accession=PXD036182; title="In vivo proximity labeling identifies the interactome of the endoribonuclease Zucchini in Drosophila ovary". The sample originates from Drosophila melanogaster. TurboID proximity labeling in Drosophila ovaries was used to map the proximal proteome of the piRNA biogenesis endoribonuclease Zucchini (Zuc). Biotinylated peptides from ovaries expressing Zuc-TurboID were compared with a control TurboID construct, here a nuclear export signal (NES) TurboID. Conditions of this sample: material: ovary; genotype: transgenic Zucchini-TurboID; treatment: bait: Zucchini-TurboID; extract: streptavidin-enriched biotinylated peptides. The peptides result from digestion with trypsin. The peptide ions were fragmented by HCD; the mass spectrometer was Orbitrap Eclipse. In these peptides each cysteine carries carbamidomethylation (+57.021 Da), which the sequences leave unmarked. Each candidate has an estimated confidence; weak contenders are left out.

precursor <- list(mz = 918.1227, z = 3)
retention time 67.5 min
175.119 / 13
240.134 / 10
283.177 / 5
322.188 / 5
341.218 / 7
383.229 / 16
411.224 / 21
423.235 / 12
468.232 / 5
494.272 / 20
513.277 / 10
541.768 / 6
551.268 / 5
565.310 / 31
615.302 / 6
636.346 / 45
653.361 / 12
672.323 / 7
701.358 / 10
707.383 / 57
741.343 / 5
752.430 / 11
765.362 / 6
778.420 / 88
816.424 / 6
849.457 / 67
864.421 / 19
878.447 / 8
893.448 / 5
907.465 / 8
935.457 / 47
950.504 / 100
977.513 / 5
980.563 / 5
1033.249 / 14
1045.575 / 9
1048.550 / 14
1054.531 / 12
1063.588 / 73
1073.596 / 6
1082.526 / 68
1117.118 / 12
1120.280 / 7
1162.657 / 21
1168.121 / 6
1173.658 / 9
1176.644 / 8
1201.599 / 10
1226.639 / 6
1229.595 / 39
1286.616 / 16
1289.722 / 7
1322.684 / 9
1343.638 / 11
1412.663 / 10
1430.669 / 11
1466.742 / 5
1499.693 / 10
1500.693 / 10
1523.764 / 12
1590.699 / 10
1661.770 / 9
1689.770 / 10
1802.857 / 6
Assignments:
mz,ion
175.12,y1 +R
322.19,y2 +F
423.24,y3 +T
494.27,y4 +A
565.31,y5 +A
636.35,y6 +A
707.38,y7 +A
778.42,y8 +A
849.46,y9 +A
950.50,y10 +T
1063.59,y11 +L
1162.66,y12 +V
1322.68,y13 +C
1466.74,y15 +GS
1523.76,y16 +G
513.28,b4
701.36,b6 +ST
864.42,b7 +Y
935.46,b8 +A
468.23,b8^2
1082.53,b9 +F
541.77,b9^2
1229.60,b10 +F
615.30,b10^2
1286.62,b11 +G
1343.64,b12 +G
672.32,b12^2
1430.67,b13 +S
1590.70,b14 +C
1689.77,b15 +V
1802.86,b16 +L
1045.58,y11-H2O
1412.66,b13-H2O
907.47,a8
1054.53,a9
1201.60,a10
1661.77,a15
Peptide: DRIQSTYAFFGGSCVLTAAAAAATFR (secure)
Modifications: only the fixed ones | Calculated mass: 2751.3439 Da | Mass error: +0.9 ppm | Share of listed intensity explained: 79% | Bonds covered: 21 of 25 | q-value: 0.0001